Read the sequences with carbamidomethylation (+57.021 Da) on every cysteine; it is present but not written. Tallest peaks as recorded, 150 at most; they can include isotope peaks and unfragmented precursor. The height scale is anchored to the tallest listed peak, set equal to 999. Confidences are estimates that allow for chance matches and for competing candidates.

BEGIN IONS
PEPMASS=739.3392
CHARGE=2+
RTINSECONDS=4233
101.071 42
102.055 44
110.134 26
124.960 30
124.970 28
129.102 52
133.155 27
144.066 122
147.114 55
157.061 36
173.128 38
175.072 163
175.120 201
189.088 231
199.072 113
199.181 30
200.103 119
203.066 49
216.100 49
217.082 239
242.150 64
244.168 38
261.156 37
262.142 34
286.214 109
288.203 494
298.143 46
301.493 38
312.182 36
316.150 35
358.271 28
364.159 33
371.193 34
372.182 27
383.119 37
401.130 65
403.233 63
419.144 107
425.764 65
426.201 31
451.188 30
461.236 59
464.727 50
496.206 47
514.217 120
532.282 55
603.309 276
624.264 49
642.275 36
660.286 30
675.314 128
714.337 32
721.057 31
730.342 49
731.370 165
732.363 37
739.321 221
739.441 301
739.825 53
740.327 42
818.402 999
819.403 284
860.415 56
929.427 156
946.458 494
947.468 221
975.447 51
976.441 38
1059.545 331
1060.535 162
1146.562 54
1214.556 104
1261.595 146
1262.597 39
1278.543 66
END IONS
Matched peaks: 175.12 [y_1 +R] | 288.20 [y_2 +I] | 403.23 [y_3 +D] | 532.28 [y_4 +E] | 603.31 [y_5 +A] | 731.37 [y_6 +Q] | 818.40 [y_7 +S] | 946.46 [y_8 +Q] | 1059.55 [y_9 +L] | 1146.56 [y_10 +S] | 1261.60 [y_11 +D] | 217.08 [b_2 +DT] | 419.14 [b_4 +DS] | 660.29 [b_6 +LQ] | 714.34 [y_6-NH3] | 929.43 [y_8-NH3] | 464.73 [y_8-H2O 2+] | 199.07 [b_2-H2O] | 401.13 [b_4-H2O] | 514.22 [b_5-H2O] | 642.28 [b_6-H2O] | 189.09 [a_2] | 730.34 [p-H2O 2+] | 175.07 [internal-DS-CO] | 200.10 [internal-QA] | 203.07 [internal-DS] | 216.10 [internal-QS] | 242.15 [internal-LQ] | 298.14 [internal-DSL-H2O] | 316.15 [internal-DSL] | 101.07 [imm Q] | 102.06 [imm E] | 819.40 [y_7 M+1] | 947.47 [y_8 M+1] | 1262.60 [y_11 M+1]
Ranking: {"DTDSLQSQAEDIR": "99%"}
Modified residues: none | Molecular formula: C58H96N18O27 | Calculated mass: 1476.6692 Da | Precursor error: -3.6 ppm | Matched intensity: 70% | Backbone bonds with an ion: 11 of 12 | From protein: Microtubule actin crosslinking factor 1 (MACF1, A0A8V0Z4R2) | Location: 5039-5051 | Species: Gallus gallus | Observed mass: 1476.664 Da | Order not shown by the fragments: D1-T2

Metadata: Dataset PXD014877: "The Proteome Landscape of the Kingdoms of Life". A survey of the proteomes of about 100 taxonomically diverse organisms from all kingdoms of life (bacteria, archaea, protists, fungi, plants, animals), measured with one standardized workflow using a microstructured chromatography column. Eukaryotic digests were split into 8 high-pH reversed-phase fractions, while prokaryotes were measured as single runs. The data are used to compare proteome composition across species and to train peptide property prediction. Sample details: organism: Gallus gallus; fraction: high-pH fraction 7. Protease: trypsin. These are HCD spectra acquired on Q Exactive.